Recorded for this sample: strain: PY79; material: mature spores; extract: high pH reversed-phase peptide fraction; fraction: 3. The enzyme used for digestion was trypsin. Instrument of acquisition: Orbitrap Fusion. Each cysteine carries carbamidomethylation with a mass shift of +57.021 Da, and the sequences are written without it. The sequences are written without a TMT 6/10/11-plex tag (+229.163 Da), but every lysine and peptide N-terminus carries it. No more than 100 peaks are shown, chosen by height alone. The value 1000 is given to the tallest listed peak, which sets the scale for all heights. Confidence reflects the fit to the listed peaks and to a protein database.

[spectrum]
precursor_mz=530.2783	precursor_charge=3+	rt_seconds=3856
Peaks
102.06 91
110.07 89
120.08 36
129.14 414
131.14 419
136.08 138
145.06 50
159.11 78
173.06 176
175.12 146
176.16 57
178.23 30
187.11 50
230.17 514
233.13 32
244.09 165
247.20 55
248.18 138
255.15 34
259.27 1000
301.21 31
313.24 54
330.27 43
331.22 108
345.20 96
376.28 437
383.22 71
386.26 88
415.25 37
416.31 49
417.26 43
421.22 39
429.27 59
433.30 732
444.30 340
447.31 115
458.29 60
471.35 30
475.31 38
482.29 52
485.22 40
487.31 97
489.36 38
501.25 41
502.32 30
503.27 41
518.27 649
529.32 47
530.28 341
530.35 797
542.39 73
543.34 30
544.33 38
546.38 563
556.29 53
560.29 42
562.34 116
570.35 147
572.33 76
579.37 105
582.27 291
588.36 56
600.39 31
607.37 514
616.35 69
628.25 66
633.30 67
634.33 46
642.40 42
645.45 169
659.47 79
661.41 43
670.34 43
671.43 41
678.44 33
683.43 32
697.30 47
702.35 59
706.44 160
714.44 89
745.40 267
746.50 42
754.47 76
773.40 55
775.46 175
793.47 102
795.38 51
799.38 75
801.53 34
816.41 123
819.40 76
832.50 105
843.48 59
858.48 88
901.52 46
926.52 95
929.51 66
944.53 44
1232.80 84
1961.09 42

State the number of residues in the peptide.
11 amino acid residues.

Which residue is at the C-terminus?
Residue: arginine (R).

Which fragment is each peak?
175.12 (y1); 485.22 (y3); 582.27 (y4); 697.30 (y5); 331.22 (b1); 444.30 (b2); 607.37 (b3); 706.44 (b4); 793.47 (b5); 421.22 (y3-CH4SO); 518.27 (y4-CH4SO); 633.30 (y5-CH4SO); 819.40 (y7-CH4SO); 775.46 (b5-H2O); 416.31 (a2); 579.37 (a3); 678.44 (a4); 530.28 (parent^3+); 136.08 (imm(Y)); 230.17 (cleaved tag); 129.14 (reporter); 131.14 (reporter)

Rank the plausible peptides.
{"TLYVSVDPYM(ox)R": 0.99}
Apparently also in the isolation window: TDGIELAVEGK (3+, m/z 530.64): 376.28 (y1); 433.30 (y2); 503.27 (b3); 562.34 (y3); 616.35 (b4); 661.41 (y4); 745.40 (b5); 858.48 (b6); 929.51 (b7)